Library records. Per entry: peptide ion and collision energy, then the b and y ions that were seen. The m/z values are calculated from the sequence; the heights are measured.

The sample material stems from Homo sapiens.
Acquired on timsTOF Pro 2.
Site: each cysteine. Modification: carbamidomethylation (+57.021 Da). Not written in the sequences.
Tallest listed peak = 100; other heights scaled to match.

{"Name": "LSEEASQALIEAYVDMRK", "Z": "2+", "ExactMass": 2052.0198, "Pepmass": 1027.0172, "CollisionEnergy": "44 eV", "peakList": [[549.281,33,"y4"],[648.350,94,"y5"],[882.450,100,"y7"],[1011.493,53,"y8"],[1042.542,55,"b10"],[1124.577,75,"y9"],[1171.584,21,"b11"]]}

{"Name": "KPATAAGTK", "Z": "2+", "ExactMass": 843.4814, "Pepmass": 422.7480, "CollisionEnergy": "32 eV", "peakList": [[248.160,100,"y2"],[305.182,75,"y3"],[398.240,67,"b4"],[447.256,73,"y5"],[548.304,52,"y6"],[597.336,54,"b7"],[619.341,79,"y7"],[698.383,36,"b8"],[716.394,39,"y8"]]}

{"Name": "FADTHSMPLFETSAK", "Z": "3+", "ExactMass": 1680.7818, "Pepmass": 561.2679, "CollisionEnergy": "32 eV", "peakList": [[535.272,57,"y5"],[624.308,93,"y11++"],[682.341,50,"y6"],[732.345,100,"y13++"],[767.864,26,"y14++"],[790.319,61,"b7"],[795.425,55,"y7"],[892.477,54,"y8"]]}

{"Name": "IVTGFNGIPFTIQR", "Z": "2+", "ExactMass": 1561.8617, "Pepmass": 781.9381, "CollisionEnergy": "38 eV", "peakList": [[213.160,35,"b2"],[303.178,45,"y2"],[314.207,64,"b3"],[371.229,37,"b4"],[416.262,23,"y3"],[517.309,22,"y4"],[518.297,26,"b5"],[632.340,27,"b6"],[689.362,27,"b7"],[761.430,100,"y6"],[802.446,27,"b8"],[874.515,14,"y7"],[931.536,35,"y8"],[1045.579,17,"y9"],[1046.567,11,"b10"],[1192.647,43,"y10"],[1249.669,29,"y11"],[1350.716,12,"y12"]]}